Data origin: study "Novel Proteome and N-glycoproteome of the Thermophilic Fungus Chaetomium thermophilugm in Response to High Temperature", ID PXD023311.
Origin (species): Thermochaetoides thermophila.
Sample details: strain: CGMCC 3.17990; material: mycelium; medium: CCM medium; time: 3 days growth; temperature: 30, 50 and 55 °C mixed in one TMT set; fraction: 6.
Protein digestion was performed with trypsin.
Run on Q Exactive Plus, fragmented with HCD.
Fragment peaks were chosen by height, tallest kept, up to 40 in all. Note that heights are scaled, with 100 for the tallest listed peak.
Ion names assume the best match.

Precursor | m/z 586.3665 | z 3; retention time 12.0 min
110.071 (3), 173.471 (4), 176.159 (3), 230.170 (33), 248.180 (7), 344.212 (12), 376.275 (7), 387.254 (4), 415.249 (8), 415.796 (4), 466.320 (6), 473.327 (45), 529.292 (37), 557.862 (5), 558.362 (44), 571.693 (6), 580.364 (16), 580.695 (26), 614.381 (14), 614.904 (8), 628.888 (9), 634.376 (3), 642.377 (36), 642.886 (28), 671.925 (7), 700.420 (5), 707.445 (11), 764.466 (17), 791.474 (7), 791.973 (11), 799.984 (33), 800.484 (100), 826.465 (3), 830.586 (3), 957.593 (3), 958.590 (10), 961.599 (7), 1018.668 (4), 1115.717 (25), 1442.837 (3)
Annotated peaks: y1 +K(tmt) (376.275), y2 +P (473.327), y3 +K(tmt) (830.586), y3²⁺ (415.796), y4²⁺ +T (466.320), y5 +S (1018.668), y6 +P (1115.717), y6²⁺ (558.362), y7²⁺ +I (614.904), y8²⁺ +N (671.925), y9²⁺ +A (707.445), b1 +(tmt)-N (344.212), b2 +A (415.249), b3 +N (529.292), b4 +I (642.377), b6 +PS (826.465), b8²⁺ +TK(tmt) (642.886), b8-NH3²⁺ (634.376), a2 (387.254), a4 (614.381), precursor-H2O³⁺ (580.364), precursor-NH3³⁺ (580.695), tag ion (230.170)
Match: (tmt)-NANIPSTK(tmt)PK(tmt)
Confidence in the match: very high
Monoisotopic mass: 1756.0816 Da; Precursor error: -2.2 ppm; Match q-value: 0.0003; Residues whose order the peaks leave open: none